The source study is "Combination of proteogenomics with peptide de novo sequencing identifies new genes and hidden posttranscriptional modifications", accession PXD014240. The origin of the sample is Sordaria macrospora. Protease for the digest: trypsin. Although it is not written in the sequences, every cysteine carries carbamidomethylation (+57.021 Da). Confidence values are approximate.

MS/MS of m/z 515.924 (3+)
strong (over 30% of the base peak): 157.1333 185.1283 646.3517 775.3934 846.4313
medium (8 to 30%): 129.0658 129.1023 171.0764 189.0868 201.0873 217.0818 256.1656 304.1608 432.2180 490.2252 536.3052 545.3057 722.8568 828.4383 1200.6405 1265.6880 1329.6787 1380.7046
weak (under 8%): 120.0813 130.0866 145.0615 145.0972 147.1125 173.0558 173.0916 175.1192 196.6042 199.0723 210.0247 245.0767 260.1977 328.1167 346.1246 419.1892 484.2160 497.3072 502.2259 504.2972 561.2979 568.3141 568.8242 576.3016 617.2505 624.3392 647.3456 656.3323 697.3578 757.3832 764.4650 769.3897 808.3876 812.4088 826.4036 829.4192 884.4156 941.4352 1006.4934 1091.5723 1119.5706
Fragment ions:
129.10 y1-H2O+
130.09 y1-NH3+
147.11 y1+
189.09 a2+
199.07 b2-H2O+
217.08 b2+
260.20 y2+
328.12 b3-H2O+
346.12 b3+
497.31 y5-CH4SO+
536.31 y10++
561.30 y5+
656.33 y12-H2O++
722.86 y13++
764.47 y8-CH4SO+
1200.64 y11+
1265.69 y12-CH4SO+
1329.68 y12+
1380.70 y13-CH4SO+
Possible peptides:
- TDEESRPGLGPM[Oxidation]IK (confidence 0.99)
Modified residues: oxidation on M12
Calculated mass: 1544.7505 Da
Share of listed intensity explained: 28%
Bonds covered: 7 of 13
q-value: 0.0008
Protein: Exocyst complex component Sec3 PIP2-binding N-terminal domain-containing protein (SMACR_00690, A0A8S8ZXZ4)
Neutral mass: 1544.750 Da
Likely also present: ALAETLQER (2+), giving y1+ 175.12, b2+ 185.13, b3+ 256.17, y2+ 304.16, y3+ 432.22, y4+ 545.31, y5+ 646.35, y6+ 775.39, y7+ 846.43